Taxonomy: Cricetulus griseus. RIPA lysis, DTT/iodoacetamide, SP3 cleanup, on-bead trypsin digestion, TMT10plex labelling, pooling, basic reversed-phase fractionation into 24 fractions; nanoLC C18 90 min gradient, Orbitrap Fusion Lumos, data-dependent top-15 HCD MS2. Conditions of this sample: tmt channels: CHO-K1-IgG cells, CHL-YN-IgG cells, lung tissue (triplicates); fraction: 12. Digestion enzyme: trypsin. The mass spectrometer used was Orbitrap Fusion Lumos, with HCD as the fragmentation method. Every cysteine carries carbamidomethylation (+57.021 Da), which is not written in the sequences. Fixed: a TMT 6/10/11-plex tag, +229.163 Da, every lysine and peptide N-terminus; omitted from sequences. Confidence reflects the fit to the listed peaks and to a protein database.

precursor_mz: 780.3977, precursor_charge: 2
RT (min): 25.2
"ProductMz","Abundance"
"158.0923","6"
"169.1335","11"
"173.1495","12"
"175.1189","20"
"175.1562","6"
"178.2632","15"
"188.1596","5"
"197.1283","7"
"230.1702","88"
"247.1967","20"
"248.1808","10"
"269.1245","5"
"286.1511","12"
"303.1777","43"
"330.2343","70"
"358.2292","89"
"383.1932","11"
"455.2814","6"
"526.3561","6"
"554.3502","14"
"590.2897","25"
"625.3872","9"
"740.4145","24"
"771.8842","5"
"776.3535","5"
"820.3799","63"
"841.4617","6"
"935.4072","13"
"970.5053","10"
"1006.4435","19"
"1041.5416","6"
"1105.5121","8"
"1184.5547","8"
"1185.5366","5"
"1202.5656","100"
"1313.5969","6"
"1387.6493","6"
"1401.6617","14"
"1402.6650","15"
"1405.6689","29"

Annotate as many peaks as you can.
158.0923: y1-NH3, 169.1335: internal PV-CO, 175.1189: y1, 197.1283: internal PV, 230.1702: tag ion, 286.1511: y2-NH3, 303.1777: y2, 330.2343: a1, 358.2292: b1, 383.1932: internal PVAD, 455.2814: b2, 526.3561: a3, 554.3502: b3, 590.2897: y5, 625.3872: b4, 740.4145: b5, 771.8842: precursor-NH3++, 820.3799: y7, 841.4617: b6, 935.4072: y8, 970.5053: b7, 1006.4435: y9, 1041.5416: b8, 1105.5121: y10, 1184.5547: y11-H2O, 1185.5366: y11-NH3, 1202.5656: y11

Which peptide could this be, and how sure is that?
QPVADTEASEQR (secure)

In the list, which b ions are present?
b1, b2, b3, b4, b5, b6, b7 and b8.

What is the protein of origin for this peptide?
Nucleoporin NUP188 (LOC100753702, A0A8C2MUP0), residues 1611 to 1622; the same sequence is also encoded elsewhere (other genes: 1).

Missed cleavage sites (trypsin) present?
Missed cleavages: none.